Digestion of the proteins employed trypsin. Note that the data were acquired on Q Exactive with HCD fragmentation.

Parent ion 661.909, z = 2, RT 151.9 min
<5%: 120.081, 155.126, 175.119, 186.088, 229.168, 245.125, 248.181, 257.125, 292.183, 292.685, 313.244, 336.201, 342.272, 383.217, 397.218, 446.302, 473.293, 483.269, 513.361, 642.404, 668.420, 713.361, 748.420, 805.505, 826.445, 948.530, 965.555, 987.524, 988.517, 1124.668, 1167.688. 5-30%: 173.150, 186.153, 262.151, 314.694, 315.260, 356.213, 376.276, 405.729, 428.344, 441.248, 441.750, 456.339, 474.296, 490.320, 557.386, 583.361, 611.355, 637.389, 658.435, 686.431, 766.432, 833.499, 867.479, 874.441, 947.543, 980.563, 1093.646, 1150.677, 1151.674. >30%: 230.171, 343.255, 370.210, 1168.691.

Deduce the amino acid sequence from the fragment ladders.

Precursor (2+) at m/z 661.909: neutral mass 1321.803 Da.

y series, read from the C-terminus, starting from water plus a proton (19.018):
y1 376.276: +357.258 = K(+229.16)
y2 490.320: +114.044 = N
y3 637.389: +147.069 = F
y4 766.432: +129.043 = E
y5 867.479: +101.047 = T
y6 980.563: +113.084 = L/I
Spacing between the final y ion and MH+: 342.25 = L/I with the terminal +229.16

Take a proton (1.007) as the start and read the b series from the N-terminus:
b1 343.255: +342.248 = L/I with the terminal +229.16
b2 456.339: +113.084 = L/I
b3 557.386: +101.047 = T
b4 686.431: +129.045 = E
b5 833.499: +147.068 = F
b6 947.543: +114.044 = N
From the last b ion to the whole peptide (MH+, less water): 357.26 = K(+229.16)

[TMT6plex]-LLTEFNK[TMT6plex], calculated mass 1321.801 Da, is the peptide that was matched. Telling L from I takes more than these masses.

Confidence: confident, 99%
Peak labels:
* 120.081 = immonium F
* 230.171 = intact tag
* 315.260 = a1
* 343.255 = b1
* 376.276 = y1
* 428.344 = a2
* 456.339 = b2
* 473.293 = y2-NH3
* 490.320 = y2
* 557.386 = b3
* 637.389 = y3
* 658.435 = a4
* 668.420 = b4-H2O
* 686.431 = b4
* 748.420 = y4-H2O
* 766.432 = y4
* 805.505 = a5
* 833.499 = b5
* 867.479 = y5
* 947.543 = b6
* 980.563 = y6